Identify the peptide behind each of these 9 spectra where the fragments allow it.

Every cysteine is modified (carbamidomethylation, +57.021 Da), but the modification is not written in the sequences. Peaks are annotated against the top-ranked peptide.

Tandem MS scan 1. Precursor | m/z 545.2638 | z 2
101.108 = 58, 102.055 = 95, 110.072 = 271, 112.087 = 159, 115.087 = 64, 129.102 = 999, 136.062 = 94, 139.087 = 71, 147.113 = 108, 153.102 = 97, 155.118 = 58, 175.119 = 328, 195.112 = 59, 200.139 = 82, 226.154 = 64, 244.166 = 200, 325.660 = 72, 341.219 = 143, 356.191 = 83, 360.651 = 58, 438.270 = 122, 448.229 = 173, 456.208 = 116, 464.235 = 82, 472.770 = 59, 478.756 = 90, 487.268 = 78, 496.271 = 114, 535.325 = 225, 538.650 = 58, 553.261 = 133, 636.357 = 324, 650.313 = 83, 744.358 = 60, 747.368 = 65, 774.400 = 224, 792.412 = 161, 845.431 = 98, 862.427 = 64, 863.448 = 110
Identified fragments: 175.119 = y1 +R; 636.357 = y5; 200.139 = b2 +KA; 792.412 = y7-H3PO4; 863.448 = y8-H3PO4; 356.191 = b4-H3PO4; 101.108 = a1; 496.271 = parent-H3PO4²⁺; 110.072 = imm. H; 112.087 = imm. R-NH3
Likeliest peptide: KASS(ph)PNLHR - 80%; KAS(ph)SPNLHR - 15%
Same sequence; the site is what is uncertain.

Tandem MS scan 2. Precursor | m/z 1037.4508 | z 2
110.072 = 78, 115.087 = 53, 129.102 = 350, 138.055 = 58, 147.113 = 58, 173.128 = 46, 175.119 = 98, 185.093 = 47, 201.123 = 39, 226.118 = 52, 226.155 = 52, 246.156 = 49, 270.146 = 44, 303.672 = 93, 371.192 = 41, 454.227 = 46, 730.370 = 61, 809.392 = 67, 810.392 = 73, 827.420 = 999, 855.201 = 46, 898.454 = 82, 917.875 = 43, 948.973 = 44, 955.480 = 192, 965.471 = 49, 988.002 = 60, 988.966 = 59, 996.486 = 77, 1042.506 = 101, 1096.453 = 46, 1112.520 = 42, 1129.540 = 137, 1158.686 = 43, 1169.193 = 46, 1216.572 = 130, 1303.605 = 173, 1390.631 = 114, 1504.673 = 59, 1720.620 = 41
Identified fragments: 175.119 = y1 +R; 246.156 = y2 +A; 730.370 = y7; 827.420 = y8 +P; 898.454 = y9 +A; 955.480 = y10 +G; 1042.506 = y11 +S; 1129.540 = y12 +S; 1216.572 = y13 +S; 1303.605 = y14 +S; 1390.631 = y15 +S; 1504.673 = y16 +N; 201.123 = b2 +SL; 810.392 = y8-NH3; 1112.520 = y12-NH3; 270.146 = b3-H3PO4; 371.192 = b4-H3PO4; 173.128 = a2; 226.118 = internal GAP
Likeliest peptide: SLS(ph)TTNSSSSSGAPGPCGLAR - 55%; SLST(ph)TNSSSSSGAPGPCGLAR - 20%; S(ph)LSTTNSSSSSGAPGPCGLAR - 15%; SLSTT(ph)NSSSSSGAPGPCGLAR - 10%
Same sequence; the site is what is uncertain.

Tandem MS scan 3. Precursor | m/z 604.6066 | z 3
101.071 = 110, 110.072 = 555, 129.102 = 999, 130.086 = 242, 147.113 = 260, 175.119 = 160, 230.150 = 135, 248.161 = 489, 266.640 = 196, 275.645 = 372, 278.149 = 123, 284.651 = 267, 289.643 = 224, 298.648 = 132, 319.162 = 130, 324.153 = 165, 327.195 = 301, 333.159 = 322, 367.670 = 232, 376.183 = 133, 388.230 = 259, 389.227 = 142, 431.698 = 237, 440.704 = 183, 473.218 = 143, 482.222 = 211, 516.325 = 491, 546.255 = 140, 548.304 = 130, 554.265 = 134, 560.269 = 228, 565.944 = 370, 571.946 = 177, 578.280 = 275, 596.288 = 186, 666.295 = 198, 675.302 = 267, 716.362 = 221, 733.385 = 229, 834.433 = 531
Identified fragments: none
Likeliest peptide: no confident match

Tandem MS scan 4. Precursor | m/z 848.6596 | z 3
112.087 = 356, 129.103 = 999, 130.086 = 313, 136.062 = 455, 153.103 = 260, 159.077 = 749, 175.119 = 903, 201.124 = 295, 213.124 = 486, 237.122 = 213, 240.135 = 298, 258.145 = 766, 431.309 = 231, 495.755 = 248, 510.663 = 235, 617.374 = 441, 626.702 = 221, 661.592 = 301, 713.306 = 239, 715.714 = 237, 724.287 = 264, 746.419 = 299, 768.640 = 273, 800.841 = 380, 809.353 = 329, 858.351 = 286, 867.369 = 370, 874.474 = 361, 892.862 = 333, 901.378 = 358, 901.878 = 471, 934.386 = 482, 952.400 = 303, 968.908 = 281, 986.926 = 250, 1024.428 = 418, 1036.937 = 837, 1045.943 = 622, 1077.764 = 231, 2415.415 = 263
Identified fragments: none
Likeliest peptide: not identified

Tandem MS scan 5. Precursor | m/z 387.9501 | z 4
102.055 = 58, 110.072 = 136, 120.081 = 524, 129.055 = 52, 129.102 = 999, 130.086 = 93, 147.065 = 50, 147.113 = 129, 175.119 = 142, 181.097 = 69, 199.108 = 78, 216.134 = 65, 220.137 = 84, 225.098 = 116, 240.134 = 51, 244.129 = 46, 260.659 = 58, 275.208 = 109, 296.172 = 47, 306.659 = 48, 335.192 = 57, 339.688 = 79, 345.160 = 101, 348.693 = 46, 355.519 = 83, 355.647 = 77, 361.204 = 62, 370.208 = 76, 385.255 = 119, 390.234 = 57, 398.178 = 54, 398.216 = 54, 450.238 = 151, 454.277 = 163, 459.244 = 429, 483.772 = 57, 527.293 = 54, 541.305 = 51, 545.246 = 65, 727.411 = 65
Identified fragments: 147.113 = y1 +K; 275.208 = y2 +K; 390.234 = y3 +D; 527.293 = y4 +H; 727.411 = y6 +SL; 541.305 = y9²⁺ +PEK; 361.204 = y9³⁺; 216.134 = b2 +SK; 129.102 = y1-H2O; 130.086 = y1-NH3; 483.772 = y8-H2O²⁺; 199.108 = b2-NH3; 370.208 = b4-H3PO4; 102.055 = imm. E; 110.072 = imm. H
Likeliest peptide: SKAT(ph)PEKSLHDKK - 95%

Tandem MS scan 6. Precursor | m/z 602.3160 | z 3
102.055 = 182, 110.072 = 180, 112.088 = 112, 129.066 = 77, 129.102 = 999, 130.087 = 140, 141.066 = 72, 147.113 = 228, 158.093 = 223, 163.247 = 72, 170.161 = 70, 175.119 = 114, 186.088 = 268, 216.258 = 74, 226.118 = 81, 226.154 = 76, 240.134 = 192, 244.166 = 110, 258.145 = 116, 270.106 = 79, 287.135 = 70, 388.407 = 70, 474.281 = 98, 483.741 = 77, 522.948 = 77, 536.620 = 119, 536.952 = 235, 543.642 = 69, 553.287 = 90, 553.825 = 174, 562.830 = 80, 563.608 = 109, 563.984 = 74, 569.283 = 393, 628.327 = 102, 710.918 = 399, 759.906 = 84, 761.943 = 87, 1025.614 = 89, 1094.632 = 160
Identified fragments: none
Likeliest peptide: no reliable match

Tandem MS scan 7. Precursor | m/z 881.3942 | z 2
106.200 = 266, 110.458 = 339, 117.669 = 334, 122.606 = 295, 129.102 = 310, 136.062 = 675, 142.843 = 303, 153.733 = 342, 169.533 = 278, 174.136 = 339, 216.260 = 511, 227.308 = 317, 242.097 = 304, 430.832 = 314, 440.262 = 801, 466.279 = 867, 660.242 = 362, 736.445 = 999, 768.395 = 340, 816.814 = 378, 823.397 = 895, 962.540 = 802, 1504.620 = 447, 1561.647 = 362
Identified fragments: none
Likeliest peptide: unknown

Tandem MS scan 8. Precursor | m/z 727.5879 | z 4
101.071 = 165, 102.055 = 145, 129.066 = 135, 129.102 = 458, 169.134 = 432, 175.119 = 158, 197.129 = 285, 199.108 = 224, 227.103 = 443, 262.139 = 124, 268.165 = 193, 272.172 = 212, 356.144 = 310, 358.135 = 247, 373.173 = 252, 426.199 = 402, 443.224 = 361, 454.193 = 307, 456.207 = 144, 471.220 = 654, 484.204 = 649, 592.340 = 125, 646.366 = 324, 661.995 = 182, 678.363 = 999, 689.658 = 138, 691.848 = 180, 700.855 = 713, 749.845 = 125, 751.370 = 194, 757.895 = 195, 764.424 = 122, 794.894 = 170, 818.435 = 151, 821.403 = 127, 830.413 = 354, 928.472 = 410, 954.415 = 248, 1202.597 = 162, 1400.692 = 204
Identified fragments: none
Likeliest peptide: none found

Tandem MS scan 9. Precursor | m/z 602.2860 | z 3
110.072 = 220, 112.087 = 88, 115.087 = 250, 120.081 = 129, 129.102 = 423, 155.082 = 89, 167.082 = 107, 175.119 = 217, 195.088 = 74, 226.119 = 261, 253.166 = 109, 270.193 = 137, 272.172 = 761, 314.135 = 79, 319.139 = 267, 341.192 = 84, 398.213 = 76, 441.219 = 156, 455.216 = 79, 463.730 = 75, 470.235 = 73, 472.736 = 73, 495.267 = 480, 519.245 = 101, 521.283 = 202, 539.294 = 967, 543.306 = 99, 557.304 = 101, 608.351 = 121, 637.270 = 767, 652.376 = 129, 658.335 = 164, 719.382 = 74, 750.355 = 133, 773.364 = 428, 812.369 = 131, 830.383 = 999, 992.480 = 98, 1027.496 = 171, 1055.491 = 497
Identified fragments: 175.119 = y1 +R; 272.172 = y2 +P; 637.270 = y5 +PTS(ph); 319.139 = y5²⁺; 750.355 = y6 +L; 270.193 = b2 +LR; 543.306 = b4 +LC; 658.335 = b5 +D; 773.364 = b6 +D; 830.383 = b7 +G; 1055.491 = b9 +PQ; 341.192 = y3-H3PO4; 539.294 = y5-H3PO4; 652.376 = y6-H3PO4; 253.166 = b2-NH3; 812.369 = b7-H2O; 455.216 = b8-H2O²⁺; 519.245 = b9-H2O²⁺; 1027.496 = a9; 155.082 = internal GP; 226.119 = internal PQ; 112.087 = imm. R-NH3
Likeliest peptide: LRLCDDGPQLPTS(ph)PR - 95%

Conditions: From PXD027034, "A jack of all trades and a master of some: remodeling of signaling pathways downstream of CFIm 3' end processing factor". Sample organism: Homo sapiens. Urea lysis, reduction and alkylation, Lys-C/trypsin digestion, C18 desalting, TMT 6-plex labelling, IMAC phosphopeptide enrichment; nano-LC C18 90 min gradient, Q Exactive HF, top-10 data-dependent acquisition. Measurements were performed with Q Exactive HF as the instrument.